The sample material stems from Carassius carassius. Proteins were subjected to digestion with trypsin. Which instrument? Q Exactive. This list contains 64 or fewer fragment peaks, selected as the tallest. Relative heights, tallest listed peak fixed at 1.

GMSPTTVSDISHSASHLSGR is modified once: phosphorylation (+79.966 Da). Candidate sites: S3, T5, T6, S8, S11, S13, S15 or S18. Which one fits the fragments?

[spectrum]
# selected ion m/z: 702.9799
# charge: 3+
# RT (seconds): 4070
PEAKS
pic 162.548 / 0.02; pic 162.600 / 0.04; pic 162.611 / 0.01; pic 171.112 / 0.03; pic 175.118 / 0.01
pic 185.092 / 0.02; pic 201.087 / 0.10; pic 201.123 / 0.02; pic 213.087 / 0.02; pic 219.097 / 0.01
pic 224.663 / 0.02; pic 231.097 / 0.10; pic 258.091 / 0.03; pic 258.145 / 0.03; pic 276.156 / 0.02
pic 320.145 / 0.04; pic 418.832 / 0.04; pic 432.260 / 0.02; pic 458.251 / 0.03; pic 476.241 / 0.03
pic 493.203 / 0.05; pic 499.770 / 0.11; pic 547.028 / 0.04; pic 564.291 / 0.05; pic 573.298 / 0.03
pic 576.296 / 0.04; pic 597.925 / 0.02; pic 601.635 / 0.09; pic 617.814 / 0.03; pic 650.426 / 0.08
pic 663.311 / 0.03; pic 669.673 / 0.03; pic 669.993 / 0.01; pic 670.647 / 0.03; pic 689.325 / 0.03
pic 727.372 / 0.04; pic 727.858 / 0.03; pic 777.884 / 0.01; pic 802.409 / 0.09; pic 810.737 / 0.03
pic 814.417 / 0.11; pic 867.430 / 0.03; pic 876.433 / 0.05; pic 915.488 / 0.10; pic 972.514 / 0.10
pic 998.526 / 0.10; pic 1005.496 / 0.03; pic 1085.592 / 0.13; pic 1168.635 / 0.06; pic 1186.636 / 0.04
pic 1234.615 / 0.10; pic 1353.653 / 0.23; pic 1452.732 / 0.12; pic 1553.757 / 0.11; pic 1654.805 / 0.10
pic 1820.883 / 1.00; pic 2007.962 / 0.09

Assigned site S3: GMS[+79.9663]PTTVSDISHSASHLSGR. The evidence from y(17)++ at 876.433 and y(16) at 1654.805 fits S3 and not T5. Fits S3, not T6: y(17)++ at 876.433, y(15) at 1553.757 and y(16) at 1654.805. Agreement with y(13) at 1353.653, y(14) at 1452.732 and y(15) at 1553.757 is found for S3 but not for S8.

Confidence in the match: almost certain
Explained peaks: 175.118 = y(1); 201.123 = internal-TV; 258.091 = b(3)-H3PO4; 258.145 = internal-LSG; 276.156 = y(5)-H2O++; 432.260 = y(4); 476.241 = y(9)++; 576.296 = y(11)++; 727.372 = y(7); 814.417 = y(8); 867.430 = y(17)-H2O++; 876.433 = y(17)++; 1353.653 = y(13); 1452.732 = y(14); 1553.757 = y(15); 1654.805 = y(16); 1820.883 = y(18)-H3PO4